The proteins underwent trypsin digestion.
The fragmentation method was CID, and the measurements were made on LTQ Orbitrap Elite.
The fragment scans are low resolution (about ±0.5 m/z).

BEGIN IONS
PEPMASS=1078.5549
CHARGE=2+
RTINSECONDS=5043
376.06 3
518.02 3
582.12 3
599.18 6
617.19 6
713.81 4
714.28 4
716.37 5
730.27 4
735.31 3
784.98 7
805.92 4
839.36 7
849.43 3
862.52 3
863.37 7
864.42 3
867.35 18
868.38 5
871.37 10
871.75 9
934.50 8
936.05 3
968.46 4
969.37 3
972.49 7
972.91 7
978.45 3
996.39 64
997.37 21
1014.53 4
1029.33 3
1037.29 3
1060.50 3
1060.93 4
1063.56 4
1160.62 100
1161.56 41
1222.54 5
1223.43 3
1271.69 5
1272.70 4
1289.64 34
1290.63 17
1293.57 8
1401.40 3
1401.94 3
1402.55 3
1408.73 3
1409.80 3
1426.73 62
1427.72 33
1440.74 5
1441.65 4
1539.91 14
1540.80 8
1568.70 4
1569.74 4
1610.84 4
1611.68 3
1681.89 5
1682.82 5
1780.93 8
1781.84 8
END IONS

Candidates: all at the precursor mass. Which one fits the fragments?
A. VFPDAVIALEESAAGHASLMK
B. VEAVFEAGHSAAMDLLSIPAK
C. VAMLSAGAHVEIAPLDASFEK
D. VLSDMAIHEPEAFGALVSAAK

Option D: VLSDMAIHEPEAFGALVSAAK. A count of matched b and y ions gives 4 for A, 3 for B, 3 for C and 26 for D.

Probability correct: 0.99
Ion assignments:
- y4, 376.06
- y8, 716.37
- y9, 863.37
- y10, 934.50
- y11, 1063.56
- y12, 1160.62
- y13, 1289.64
- y14, 1426.73
- y14²⁺, 713.81
- y15, 1539.91
- y16, 1610.84
- y16²⁺, 805.92
- y17²⁺, 871.37
- y19²⁺, 972.49
- b6, 617.19
- b7, 730.27
- b8, 867.35
- b9, 996.39
- b11, 1222.54
- b12, 1293.57
- b13, 1440.74
- b15, 1568.70
- b16, 1681.89
- b17, 1780.93
- y13-H2O, 1271.69
- y14-H2O, 1408.73
- b6-H2O, 599.18
- b8-H2O, 849.43
- b9-H2O, 978.45
- a8, 839.36
- a9, 968.46
- y9 isotope, 864.42
- b8 isotope, 868.38
- b9 isotope, 997.37
- y12 isotope, 1161.56
- b11 isotope, 1223.43
- y13 isotope, 1290.63
- y14 isotope, 1427.72
- b13 isotope, 1441.65
- y15 isotope, 1540.80
- b15 isotope, 1569.74
- y16 isotope, 1611.68
- b16 isotope, 1682.82
- b17 isotope, 1781.84